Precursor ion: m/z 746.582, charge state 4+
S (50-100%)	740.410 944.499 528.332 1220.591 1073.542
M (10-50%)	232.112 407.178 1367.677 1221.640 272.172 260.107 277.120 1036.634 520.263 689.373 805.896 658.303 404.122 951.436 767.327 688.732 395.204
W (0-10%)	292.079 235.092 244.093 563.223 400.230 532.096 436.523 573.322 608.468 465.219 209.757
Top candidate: C(+57.02)VFLSC(+57.02)IAMMC(+57.02)NEFFEGFPDKQPR
How sure: 0.99
Chemical formula: C131H195N33O37S5; Calculated mass: 2982.2995 Da; Organism: Homo sapiens; Order not shown by the fragments: C1-V2, S5-C6, I7-A8, M9-C11, N12-E13, G17-F18, P19-D20, P23-R24
Fragment ions: a2 at 232.11, int(NE) at 244.09, b2 at 260.11, y2 at 272.17, int(EF) at 277.12, int(MC(+57.02)) at 292.08, y3 at 400.23, int(C(+57.02)NE) at 404.12, b3 at 407.18, b4 at 520.26, y4 at 528.33, y6 at 740.41, b6 at 767.33, y13^2 at 805.90, y8 at 944.50, b8 at 951.44, y9 at 1073.54, y10 at 1220.59, y11 at 1367.68

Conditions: Sample origin: Homo sapiens. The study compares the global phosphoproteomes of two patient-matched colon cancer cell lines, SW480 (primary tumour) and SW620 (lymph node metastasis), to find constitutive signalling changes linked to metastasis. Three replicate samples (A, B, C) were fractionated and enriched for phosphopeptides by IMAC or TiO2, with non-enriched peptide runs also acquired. The fragments were produced by HCD.